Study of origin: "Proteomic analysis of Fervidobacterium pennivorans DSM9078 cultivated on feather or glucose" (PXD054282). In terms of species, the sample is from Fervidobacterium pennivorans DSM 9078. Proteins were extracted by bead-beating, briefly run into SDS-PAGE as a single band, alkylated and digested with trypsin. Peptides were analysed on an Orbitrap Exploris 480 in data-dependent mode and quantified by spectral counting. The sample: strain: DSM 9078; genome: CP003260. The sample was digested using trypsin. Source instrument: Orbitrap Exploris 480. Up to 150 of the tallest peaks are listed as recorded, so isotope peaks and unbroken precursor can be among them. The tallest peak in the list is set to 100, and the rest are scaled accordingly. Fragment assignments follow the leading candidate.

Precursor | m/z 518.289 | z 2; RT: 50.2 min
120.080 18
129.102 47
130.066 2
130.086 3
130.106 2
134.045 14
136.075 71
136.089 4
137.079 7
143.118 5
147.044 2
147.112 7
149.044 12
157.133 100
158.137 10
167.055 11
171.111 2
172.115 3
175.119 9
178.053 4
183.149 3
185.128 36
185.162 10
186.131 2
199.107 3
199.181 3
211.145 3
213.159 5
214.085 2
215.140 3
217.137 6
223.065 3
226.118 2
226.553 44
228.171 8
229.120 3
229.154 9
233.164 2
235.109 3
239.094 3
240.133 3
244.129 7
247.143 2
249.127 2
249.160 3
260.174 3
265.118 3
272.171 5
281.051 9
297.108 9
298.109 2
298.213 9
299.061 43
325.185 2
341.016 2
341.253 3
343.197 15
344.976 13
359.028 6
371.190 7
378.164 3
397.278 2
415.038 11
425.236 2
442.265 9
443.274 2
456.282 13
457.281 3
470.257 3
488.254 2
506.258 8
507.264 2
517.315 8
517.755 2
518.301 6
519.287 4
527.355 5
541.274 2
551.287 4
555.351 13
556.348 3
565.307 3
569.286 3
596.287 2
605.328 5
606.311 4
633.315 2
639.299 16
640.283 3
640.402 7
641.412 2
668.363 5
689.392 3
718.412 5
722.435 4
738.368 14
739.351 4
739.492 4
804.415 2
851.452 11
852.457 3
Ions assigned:
y_1 134.045
y_2 297.108
y_5 639.299
y_6 738.368
y_7 851.452
b_2 185.128
b_3 298.213
b_4 397.278
b_6 640.402
y_3-H2O 378.164
a_2 157.133
internal IVK 341.253
internal VKD 343.197
internal VKDV 442.265
internal IVKD 456.282
internal KDVY 506.258
Imm-Y 136.075
Imm-Y iso1 137.079
a_2 iso1 158.137
b_2 iso1 186.131
y_2 iso1 298.109
internal KDVY iso1 507.264
y_7 iso1 852.457
Rank 1: AIIVKDVYD [very high, 98%]
Modifications: none | Elemental formula: C48H78N10O15 | Bonds covered: 6 of 8 | Measured neutral mass: 1034.563 Da